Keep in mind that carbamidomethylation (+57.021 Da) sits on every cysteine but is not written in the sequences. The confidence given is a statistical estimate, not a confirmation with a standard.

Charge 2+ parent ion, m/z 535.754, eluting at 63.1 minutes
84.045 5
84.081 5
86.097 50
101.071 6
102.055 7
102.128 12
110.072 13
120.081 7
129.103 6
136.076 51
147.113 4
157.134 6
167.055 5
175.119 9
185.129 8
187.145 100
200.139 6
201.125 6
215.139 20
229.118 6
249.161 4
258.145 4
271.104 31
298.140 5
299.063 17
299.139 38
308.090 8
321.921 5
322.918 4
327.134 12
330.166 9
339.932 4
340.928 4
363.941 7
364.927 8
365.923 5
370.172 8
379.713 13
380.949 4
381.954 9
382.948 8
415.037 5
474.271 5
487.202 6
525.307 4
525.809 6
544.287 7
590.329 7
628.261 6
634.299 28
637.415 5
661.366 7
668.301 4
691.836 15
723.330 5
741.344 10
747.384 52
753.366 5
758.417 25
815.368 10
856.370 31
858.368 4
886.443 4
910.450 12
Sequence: TLDLEEVHD - very strong
Formula: C45H71N11O19 | Observed mass: 1069.493 Da
Peaks accounted for:
y2+: 271.104
y3+: 370.172
y5+: 628.261
y6+: 741.344
y7+: 856.370
b2+: 215.139
b3+: 330.166
y6-H2O+: 723.330
a2+: 187.145
DLEE internal: 487.202
imm E-H2O: 84.045
imm L/I: 86.097
imm E: 102.055
imm H: 110.072

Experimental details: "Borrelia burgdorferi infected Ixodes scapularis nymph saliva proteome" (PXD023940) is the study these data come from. The sample: organism: Ixodes scapularis; material: saliva. Proteins were cut into peptides with trypsin. Measured on Q Exactive.